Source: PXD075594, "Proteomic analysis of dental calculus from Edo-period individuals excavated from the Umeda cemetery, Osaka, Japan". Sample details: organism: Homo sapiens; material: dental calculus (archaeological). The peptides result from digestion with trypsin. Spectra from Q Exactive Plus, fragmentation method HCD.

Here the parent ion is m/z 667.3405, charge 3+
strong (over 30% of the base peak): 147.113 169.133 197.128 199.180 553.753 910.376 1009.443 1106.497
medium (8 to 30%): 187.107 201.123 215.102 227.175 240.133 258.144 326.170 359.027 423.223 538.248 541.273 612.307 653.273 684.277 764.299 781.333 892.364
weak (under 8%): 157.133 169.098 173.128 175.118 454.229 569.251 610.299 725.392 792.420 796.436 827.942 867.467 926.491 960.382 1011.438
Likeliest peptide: VDVASAKDAFEAALAHEQK
Confidence: good
Runners-up: none close
Formula: C87H138N24O30; Precursor mass error: -0.7 ppm; Share of listed intensity explained: 13%; Measured neutral mass: 1999.000 Da; Residues the ladder does not order: V1-D2, V3-E11, H16-Q18
Peaks accounted for:
147.113: y1+ +K
541.273: y4+ +HEQ
612.307: y5+ +A
725.392: y6+ +L
796.436: y7+ +A
867.467: y8+ +A
215.102: b2+ +VD
258.144: y2-NH3+
454.229: b5-H2O+
187.107: a2+